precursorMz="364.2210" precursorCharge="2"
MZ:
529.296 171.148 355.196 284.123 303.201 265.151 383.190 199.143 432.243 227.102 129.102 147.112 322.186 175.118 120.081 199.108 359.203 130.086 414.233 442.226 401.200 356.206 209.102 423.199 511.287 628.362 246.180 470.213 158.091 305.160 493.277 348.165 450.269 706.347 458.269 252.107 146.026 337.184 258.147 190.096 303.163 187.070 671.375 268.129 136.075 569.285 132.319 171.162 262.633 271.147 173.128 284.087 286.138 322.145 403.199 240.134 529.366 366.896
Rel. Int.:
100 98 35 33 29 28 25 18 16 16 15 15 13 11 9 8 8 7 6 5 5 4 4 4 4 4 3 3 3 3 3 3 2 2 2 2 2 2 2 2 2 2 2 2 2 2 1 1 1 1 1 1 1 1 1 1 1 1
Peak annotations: y1 +K (147.11), y2 +V (246.18), y3 +G (303.20), y4 +E (432.24), y5 +P (529.30), y5^2 (265.15), y6 +V (628.36), b2 +VV (199.14), y1-H2O (129.10), y1-NH3 (130.09), y4-H2O (414.23), y5-H2O (511.29), a2 (171.15), internal EG (187.07), internal PE-CO (199.11), internal PE (227.10), internal EGV-H2O (268.13), internal PEG (284.12), internal EGV (286.14), internal VPEG (383.19)
First choice: VVPEGVK (prob. 0.99)
Mods: none
Source protein: Complement C5 (C5, P01031)
Precursor neutral mass: 726.427 Da

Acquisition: The material is from Homo sapiens. Experimental condition: material: cord blood serum; clinical group: HLA-conferred type 1 diabetes risk; time: birth. Proteins were digested with trypsin. Precursors were fragmented using HCD; instrument: Q Exactive HF.